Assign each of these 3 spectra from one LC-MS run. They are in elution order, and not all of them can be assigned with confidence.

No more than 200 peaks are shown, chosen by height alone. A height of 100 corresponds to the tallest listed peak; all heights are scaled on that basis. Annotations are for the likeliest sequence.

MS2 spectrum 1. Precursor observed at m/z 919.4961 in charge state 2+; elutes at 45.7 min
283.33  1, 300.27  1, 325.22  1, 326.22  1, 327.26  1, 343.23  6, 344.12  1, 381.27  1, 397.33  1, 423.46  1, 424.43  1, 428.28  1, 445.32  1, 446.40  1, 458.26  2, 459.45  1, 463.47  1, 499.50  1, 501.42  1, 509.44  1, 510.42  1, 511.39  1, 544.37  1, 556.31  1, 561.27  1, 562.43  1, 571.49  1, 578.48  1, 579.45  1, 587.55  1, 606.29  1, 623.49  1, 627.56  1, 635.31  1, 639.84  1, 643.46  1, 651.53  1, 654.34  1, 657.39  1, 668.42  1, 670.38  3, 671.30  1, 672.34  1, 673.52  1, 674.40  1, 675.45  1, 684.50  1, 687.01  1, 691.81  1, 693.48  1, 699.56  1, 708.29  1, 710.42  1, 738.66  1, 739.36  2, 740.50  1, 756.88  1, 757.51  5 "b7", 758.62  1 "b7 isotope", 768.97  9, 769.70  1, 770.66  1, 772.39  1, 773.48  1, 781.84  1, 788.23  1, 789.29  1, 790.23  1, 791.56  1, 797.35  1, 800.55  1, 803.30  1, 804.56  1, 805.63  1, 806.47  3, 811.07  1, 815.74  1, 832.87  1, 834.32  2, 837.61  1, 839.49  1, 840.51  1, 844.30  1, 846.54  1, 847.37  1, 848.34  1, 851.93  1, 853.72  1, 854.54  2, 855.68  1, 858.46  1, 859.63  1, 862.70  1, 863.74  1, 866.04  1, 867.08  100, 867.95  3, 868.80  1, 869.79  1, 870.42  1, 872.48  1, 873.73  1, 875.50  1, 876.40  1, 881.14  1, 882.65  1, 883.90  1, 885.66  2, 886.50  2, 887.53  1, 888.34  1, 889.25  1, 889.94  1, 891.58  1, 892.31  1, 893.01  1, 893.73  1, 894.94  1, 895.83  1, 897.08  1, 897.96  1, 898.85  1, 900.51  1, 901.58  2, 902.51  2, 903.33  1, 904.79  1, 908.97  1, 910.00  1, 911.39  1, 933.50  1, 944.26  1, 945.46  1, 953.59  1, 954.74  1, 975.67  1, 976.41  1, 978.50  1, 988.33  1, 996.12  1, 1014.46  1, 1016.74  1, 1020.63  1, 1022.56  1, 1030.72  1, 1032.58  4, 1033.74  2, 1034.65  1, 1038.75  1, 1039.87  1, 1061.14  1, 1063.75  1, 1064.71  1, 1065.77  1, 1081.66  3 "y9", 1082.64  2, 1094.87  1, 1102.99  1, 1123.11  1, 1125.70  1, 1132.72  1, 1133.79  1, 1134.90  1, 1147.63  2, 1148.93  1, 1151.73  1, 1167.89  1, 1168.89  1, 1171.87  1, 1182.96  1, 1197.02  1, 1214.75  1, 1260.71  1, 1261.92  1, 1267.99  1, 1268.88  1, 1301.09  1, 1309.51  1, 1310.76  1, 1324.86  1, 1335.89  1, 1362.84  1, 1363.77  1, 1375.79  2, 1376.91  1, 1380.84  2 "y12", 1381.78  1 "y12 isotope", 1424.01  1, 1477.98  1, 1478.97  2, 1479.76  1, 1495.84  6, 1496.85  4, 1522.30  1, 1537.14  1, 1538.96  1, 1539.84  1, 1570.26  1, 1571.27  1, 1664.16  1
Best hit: IMNVIGEPIDE(cam)RGPIK (prob. 0.30)

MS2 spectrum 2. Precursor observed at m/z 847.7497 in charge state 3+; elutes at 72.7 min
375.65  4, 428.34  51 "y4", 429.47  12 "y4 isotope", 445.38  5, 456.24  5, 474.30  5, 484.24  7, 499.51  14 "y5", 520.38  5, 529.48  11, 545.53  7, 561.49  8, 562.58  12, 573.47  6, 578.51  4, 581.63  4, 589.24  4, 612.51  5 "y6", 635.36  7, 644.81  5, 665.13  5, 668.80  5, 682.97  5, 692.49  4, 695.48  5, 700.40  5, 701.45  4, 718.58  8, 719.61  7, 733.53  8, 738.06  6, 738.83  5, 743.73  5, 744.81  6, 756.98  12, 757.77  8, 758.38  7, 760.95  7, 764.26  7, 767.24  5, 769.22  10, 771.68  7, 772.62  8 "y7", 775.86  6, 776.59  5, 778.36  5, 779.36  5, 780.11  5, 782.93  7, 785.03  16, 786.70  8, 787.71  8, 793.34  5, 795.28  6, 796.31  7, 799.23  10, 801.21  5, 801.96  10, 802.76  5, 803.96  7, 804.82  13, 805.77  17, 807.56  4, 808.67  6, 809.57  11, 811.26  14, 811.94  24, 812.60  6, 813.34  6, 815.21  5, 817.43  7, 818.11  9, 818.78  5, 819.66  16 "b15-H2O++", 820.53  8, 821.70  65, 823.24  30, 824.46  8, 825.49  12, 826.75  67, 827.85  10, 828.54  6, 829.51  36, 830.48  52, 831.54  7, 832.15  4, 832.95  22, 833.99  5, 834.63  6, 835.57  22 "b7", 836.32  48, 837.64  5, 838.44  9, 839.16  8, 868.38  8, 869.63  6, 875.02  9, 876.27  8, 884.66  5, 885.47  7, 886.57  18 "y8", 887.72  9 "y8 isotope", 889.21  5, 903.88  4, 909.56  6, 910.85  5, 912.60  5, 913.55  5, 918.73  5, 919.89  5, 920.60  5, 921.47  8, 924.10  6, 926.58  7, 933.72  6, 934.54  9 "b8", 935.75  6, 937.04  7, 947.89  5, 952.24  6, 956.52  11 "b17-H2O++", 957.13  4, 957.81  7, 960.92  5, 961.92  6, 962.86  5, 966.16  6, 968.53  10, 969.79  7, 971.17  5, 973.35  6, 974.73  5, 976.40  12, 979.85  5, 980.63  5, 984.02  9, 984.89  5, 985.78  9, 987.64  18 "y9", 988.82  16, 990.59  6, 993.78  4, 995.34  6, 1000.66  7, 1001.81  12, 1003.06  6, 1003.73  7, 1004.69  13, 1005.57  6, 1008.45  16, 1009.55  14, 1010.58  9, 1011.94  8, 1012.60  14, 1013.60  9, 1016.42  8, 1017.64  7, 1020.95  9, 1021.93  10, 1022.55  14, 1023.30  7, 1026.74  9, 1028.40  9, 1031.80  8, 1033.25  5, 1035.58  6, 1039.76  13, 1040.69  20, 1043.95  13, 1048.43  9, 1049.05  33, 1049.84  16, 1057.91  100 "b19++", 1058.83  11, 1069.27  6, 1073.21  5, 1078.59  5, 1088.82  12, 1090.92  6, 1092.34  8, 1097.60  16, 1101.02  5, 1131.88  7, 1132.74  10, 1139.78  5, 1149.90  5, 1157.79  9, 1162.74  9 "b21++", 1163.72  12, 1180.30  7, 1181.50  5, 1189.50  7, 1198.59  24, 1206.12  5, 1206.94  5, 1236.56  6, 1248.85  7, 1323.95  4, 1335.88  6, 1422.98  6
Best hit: YDN(deam)SLKIVSNASC(cam)TTNC(cam)LAPLAK (prob. 0.60) / YDNSLKIVSN(deam)ASC(cam)TTNC(cam)LAPLAK (prob. 0.30)

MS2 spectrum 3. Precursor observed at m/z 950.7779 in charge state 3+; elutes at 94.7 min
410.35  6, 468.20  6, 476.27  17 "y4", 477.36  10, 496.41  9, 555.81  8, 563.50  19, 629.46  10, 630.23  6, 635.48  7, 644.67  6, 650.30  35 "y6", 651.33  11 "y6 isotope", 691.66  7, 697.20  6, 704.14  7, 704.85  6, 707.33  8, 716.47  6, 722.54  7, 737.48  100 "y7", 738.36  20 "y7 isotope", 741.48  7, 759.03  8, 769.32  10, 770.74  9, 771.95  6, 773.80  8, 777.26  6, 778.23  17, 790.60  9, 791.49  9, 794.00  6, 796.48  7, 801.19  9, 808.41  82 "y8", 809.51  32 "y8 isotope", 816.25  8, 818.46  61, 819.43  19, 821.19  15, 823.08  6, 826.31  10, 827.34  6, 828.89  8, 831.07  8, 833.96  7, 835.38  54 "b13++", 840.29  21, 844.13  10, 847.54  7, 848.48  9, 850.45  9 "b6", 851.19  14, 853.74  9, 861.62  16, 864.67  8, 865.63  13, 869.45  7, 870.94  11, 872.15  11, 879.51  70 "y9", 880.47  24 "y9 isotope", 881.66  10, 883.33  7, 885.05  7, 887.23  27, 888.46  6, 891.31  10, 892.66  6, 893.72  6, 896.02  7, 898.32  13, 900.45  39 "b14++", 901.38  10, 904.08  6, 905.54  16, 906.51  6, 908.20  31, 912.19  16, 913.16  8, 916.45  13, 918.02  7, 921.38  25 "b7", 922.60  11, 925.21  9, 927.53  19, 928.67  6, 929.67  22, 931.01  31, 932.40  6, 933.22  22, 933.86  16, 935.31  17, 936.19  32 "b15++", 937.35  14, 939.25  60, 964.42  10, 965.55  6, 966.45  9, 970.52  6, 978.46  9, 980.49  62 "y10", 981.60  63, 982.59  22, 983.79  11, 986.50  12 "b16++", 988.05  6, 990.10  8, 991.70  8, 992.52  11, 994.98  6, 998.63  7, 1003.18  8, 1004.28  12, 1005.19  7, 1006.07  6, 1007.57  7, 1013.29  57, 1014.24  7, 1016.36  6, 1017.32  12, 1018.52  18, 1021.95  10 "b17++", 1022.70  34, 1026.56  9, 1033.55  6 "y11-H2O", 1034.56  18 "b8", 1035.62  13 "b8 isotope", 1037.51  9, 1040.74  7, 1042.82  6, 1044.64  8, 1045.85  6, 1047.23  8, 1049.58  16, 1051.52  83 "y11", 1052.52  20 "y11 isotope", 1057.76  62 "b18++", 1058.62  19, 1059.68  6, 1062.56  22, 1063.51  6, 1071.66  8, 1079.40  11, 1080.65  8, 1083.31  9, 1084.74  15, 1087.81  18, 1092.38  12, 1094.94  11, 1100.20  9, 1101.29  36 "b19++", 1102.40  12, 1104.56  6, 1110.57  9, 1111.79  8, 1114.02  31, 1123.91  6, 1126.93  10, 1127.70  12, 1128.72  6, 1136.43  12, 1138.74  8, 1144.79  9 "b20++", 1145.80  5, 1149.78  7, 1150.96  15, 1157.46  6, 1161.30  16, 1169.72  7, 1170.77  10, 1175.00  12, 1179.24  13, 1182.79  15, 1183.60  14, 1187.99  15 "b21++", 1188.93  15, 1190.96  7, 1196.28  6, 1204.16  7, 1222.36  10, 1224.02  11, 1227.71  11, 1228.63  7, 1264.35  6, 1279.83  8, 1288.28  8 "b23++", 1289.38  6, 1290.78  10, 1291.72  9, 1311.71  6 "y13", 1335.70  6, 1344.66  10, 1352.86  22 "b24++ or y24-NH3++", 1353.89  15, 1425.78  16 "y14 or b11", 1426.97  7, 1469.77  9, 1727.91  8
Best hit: EK(cam)LC(cam)YVALDFENEMATAASSSSLEK (prob. 0.25) / E(cam)KLC(cam)YVALDFENEMATAASSSSLEK (prob. 0.15) / EKLC(cam)YVALDFE(cam)NEMATAASSSSLEK (prob. 0.10) / EKLC(cam)YVALD(cam)FENEMATAASSSSLEK (prob. 0.05)

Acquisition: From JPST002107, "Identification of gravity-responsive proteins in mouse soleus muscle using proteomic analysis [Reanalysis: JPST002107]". This sample is of Mus musculus origin. Soleus muscle proteins, apparently split into soluble and insoluble fractions, tryptic digestion, LC-MS/MS data-dependent acquisition on LTQ Orbitrap Elite; Mascot search against UniProt, 1% FDR; label-free quantification in Progenesis. Sample conditions: strain: C57BL/6J; material: soleus muscle; treatment: hypergravity. Digestion: trypsin. The peptides were measured on LTQ Orbitrap Elite. Fragment tolerance: 0.5 m/z.